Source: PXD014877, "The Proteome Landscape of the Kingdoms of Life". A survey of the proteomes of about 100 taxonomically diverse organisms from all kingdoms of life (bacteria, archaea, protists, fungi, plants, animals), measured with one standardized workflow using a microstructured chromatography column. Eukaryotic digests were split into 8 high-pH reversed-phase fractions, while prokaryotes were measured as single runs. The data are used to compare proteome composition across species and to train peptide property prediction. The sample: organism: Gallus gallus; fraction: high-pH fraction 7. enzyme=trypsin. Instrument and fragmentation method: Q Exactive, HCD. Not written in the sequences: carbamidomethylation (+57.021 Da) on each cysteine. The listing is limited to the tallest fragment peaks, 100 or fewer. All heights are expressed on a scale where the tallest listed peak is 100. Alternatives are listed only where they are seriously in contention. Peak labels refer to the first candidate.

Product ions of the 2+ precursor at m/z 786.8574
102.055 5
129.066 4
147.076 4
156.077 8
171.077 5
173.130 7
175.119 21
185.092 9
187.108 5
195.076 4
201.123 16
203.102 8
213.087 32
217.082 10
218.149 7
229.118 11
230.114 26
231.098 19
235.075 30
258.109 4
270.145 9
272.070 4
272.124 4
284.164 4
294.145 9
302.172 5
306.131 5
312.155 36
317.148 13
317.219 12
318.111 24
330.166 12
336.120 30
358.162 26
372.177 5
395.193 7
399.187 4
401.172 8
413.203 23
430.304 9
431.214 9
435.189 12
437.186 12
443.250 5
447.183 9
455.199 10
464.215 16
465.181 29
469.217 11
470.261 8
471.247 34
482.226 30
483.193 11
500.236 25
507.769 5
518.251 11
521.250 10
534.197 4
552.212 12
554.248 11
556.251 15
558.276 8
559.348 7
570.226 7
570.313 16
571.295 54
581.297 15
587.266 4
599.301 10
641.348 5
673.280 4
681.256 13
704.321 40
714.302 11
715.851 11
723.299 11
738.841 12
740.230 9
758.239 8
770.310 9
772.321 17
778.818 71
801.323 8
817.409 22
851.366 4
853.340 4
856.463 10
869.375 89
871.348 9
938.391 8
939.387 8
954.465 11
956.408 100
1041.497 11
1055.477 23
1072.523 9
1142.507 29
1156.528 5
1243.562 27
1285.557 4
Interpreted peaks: y1 +H at 156.077, y4 +GQQ at 469.217, y5 +S at 556.251, y7 +SE at 772.321, y8 +P at 869.375, y8 2+ at 435.189, y9 +S at 956.408, y10 +V at 1055.477, y11 +S at 1142.507, y12 +T at 1243.562, b2 +ET at 231.098, b3 +V at 330.166, b4 +T at 431.214, b5 +S at 518.251, y8-H2O at 851.366, y9-H2O at 938.391, y9-NH3 at 939.387, b2-H2O at 213.087, b3-H2O at 312.155, b4-H2O at 413.203, b5-H2O at 500.236, b6-H2O at 599.301, a1 at 102.055, a2 at 203.102, a3 at 302.172, SPS internal at 272.124
Best match: ETVTSVSPSESGQQH (almost certain)
Precursor mass error: -3.9 ppm | Backbone bonds with an ion: 10 of 14 | Protein's organism: Gallus gallus | Termini: one end was not made by the enzyme | Order taken from the database: E1-T2, S9-E10, G12-Q14